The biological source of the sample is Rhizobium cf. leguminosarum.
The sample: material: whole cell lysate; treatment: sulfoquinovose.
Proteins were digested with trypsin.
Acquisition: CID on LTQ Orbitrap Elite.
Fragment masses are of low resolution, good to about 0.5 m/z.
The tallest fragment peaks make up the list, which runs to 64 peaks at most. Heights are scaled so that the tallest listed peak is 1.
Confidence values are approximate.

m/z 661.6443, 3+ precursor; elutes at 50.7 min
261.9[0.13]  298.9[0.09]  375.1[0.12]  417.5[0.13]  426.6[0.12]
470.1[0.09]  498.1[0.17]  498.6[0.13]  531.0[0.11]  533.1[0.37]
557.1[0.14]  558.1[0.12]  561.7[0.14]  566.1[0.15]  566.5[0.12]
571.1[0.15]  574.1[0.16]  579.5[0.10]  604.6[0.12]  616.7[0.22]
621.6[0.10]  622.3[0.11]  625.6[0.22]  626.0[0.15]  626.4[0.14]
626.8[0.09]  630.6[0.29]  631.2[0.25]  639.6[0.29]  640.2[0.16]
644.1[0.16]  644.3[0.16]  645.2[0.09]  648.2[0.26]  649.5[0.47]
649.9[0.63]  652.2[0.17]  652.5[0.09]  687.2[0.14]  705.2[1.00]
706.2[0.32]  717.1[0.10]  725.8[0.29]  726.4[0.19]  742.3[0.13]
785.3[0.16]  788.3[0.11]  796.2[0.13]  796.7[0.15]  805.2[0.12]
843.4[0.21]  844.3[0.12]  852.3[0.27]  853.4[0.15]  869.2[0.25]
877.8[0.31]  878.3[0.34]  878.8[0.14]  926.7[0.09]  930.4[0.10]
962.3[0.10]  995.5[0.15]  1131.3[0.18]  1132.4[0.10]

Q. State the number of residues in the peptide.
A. It has 20 residues.

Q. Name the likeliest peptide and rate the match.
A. LDYSGHGLSGGSFGDGTISR (confidence 99%)

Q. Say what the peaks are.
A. {"261.9": "y2", "375.1": "y3", "426.6": "y8^2", "470.1": "y9^2", "498.6": "y10^2", "533.1": "y5", "566.1": "b12^2", "639.6": "b13^2", "648.2": "y6", "687.2": "y7-H2O", "705.2": "y7", "706.2": "y7 isotope", "725.8": "b15^2", "805.2": "b17^2", "852.3": "y8", "853.4": "y8 isotope", "878.3": "y18^2", "930.4": "b9", "1131.3": "b12", "1132.4": "b12 isotope"}

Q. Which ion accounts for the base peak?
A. That peak, m/z 705.2, is y7: the last 7 residues (GDGTISR), charge 1+.

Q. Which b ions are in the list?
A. b9, b12, b13, b15 and b17.

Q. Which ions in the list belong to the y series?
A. y2, y3, y5, y6, y7, y8, y9, y10 and y18.